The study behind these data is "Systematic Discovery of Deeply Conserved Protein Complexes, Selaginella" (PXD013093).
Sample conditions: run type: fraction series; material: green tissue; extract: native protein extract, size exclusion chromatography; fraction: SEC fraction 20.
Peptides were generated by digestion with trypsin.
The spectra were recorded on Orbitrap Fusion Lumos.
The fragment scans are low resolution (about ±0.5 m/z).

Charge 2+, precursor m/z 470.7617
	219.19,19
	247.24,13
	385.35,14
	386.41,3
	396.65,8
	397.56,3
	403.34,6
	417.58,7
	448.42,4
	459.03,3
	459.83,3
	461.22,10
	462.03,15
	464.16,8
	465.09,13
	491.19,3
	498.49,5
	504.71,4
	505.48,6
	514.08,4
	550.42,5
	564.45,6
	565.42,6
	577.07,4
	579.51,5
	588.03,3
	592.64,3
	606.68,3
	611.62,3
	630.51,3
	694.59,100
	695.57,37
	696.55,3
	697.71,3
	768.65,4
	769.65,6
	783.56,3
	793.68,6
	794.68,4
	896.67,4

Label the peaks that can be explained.
694.59: y6, 219.19: a2, 462.03: p-H2O^2+, 247.24: b2, 793.68: y7, 579.51: y5

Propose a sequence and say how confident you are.
FVDYLGVK
Confidence: very likely, 85%
Alternative assignments: FVDTALFK (long shot, 15%)
Another sequence also explains some of the peaks.